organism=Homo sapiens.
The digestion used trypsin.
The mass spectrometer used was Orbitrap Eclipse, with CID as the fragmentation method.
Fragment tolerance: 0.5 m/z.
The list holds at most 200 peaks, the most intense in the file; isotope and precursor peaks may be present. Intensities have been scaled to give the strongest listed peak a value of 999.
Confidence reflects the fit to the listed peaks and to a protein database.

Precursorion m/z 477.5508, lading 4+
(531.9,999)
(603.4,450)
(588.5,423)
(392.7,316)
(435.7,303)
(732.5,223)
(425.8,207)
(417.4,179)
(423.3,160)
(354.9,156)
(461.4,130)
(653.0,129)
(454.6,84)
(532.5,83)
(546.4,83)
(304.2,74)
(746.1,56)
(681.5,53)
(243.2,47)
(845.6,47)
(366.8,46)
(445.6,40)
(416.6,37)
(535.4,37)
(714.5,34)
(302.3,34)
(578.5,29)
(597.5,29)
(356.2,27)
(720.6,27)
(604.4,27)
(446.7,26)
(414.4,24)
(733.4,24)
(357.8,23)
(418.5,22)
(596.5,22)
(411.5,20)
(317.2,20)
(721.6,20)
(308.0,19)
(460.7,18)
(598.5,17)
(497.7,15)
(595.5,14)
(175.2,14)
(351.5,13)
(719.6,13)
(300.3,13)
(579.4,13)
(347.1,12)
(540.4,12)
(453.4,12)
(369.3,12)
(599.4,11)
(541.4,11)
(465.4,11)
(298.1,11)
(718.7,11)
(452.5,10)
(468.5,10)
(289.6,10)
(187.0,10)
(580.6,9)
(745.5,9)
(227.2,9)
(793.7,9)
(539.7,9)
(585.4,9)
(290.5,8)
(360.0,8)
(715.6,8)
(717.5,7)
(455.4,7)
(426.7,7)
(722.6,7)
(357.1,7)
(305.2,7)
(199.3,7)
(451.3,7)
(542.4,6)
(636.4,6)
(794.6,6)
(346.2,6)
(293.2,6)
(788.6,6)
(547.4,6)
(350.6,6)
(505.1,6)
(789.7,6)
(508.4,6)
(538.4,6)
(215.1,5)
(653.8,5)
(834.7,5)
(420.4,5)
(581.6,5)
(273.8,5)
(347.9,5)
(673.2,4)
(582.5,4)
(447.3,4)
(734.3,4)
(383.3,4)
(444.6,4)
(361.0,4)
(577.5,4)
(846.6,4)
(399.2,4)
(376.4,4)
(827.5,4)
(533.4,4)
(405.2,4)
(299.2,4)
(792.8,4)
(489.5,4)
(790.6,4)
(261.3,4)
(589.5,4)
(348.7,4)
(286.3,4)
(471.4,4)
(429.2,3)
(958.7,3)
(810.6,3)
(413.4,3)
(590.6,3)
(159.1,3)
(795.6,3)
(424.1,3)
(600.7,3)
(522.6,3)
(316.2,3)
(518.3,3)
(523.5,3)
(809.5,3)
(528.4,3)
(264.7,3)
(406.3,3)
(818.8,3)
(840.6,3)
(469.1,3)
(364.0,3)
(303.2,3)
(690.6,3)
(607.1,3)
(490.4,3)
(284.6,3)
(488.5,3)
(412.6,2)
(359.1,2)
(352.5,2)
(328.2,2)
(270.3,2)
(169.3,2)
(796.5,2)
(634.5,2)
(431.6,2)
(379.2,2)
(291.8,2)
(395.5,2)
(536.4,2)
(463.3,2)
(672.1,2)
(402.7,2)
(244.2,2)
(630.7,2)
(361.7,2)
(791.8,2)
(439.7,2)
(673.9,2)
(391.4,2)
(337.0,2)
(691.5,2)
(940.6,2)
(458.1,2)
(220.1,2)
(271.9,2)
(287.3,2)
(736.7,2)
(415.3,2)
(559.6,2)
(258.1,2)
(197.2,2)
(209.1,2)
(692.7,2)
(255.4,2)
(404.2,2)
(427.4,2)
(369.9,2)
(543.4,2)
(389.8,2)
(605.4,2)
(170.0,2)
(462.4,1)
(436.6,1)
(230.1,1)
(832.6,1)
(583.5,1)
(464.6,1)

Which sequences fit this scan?
[+304.2071]-K[+304.2071]LVILEGELER
ID confidence: almost certain, 99%

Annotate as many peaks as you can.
[(531.9, "b4(2+)"), (603.4, "y5"), (588.5, "b5(2+)"), (732.5, "y6"), (425.8, "b2(2+)"), (417.4, "y3"), (423.3, "y7(2+)"), (653.0, "b6(2+)"), (546.4, "y4"), (304.2, "y2"), (746.1, "b8(2+)"), (681.5, "b7(2+)"), (845.6, "y7"), (366.8, "y6(2+)"), (714.5, "y6-18"), (302.3, "y5(2+)"), (604.4, "y5 13C"), (414.4, "y7-18(2+)"), (733.4, "y6 13C"), (357.8, "y6-18(2+)"), (418.5, "y3 13C"), (715.6, "y6-18 13C"), (547.4, "y4 13C"), (846.6, "y7 13C")]

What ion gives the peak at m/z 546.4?
The peak at m/z 546.4 is the ion y4, which here means the last 4 residues (ELER), charge 1+.